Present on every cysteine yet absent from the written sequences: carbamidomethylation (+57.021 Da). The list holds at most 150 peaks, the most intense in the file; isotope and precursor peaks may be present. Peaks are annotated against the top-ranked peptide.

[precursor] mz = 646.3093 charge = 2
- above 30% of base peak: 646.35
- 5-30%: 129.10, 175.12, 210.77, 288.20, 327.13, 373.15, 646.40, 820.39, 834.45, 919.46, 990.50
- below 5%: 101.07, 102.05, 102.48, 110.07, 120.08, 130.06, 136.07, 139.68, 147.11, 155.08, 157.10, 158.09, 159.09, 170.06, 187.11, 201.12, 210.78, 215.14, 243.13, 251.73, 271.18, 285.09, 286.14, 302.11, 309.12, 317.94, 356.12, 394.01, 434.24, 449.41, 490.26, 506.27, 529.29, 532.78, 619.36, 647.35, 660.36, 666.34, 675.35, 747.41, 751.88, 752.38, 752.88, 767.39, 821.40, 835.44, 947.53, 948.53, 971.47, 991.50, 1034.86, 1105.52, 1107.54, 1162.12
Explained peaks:
* 175.12 = y1+ +R
* 490.26 = y4+ +SVE
* 660.36 = y6+ +GL
* 820.39 = y7+ +C
* 919.46 = y8+ +V
* 990.50 = y9+ +A
* 1105.52 = y10+ +D
* 302.11 = b2+ +WD
* 373.15 = b3+ +A
* 158.09 = y1-NH3+
* 286.14 = int DAV
* 102.05 = E immonium
* 159.09 = W immonium
* 821.40 = y7+ isotope
* 991.50 = y9+ isotope
First choice: WDAVCGLSVER [near certain, 99%]
Molecular formula: C55H86N16O18S
Calculated monoisotopic mass: 1290.6027 Da
Share of listed intensity explained: 23%
Bonds covered: 7 of 10
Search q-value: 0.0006
Precursor neutral mass: 1290.604 Da
Likely co-fragmented peptide: ESQLSQISMLR, 2+, precursor 646.34. Ions: y2+ 288.20, y4+ 506.27, y5+ 619.36, y6+ 747.41, y7+ 834.45, y8+ 947.53

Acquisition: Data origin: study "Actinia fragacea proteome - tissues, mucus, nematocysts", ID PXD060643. The biological material was derived from Actinia fragacea. Sample conditions: extract: SDT buffer protein extract, trypsin digest. Cleaved with trypsin. Source instrument: Q Exactive HF.